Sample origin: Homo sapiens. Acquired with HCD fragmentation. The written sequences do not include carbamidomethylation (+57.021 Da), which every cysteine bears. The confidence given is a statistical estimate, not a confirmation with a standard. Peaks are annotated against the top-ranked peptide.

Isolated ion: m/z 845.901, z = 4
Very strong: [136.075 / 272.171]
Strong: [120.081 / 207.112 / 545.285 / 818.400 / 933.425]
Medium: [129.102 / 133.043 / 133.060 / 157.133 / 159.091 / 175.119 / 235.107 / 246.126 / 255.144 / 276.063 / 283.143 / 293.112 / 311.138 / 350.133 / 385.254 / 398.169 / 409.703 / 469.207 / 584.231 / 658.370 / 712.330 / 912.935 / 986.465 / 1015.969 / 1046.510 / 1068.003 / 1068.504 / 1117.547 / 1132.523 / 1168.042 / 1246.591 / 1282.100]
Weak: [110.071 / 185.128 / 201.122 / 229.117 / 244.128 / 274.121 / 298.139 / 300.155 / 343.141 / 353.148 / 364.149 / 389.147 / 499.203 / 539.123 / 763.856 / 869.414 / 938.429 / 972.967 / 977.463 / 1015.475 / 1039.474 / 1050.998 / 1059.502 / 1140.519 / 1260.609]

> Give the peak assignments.
175.119: y1
272.171: y2
385.254: y3
545.285: y4
658.370: y5
818.400: y6
409.703: y6^2
933.425: y7
1046.510: y8
1117.547: y9
1246.591: y10
235.107: b2
398.169: b3
469.207: b4
584.231: b5
712.330: b6
938.429: b8
1039.474: b9
1140.519: b10
912.935: b16^2
986.465: b17^2
1068.003: b18^2
1132.523: b19^2
1168.042: b20^2
1282.100: b22^2
255.144: y2-17
977.463: b17-18^2
207.112: a2
157.133: int(AL-28)
185.128: int(AL)
201.122: int(LD-28)
229.117: int(LD)
244.128: int(DK)
246.126: int(CL-28)
274.121: int(CL)
276.063: int(DC)
283.143: int(FY-28)
293.112: int(YE)
300.155: int(LGE)
311.138: int(FY)
350.133: int(YAD)
364.149: int(YEA)
389.147: int(LDC)
120.081: Imm-F
133.043: Imm-C(cam)
136.075: Imm-Y
1068.504: b18^2 iso1

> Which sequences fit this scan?
SFYADKPETTKEQLGEFYEALDCLCIPR 0.99

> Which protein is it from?
Alpha-1-acid glycoprotein 2 (ORM2, P19652), residues 143 to 170.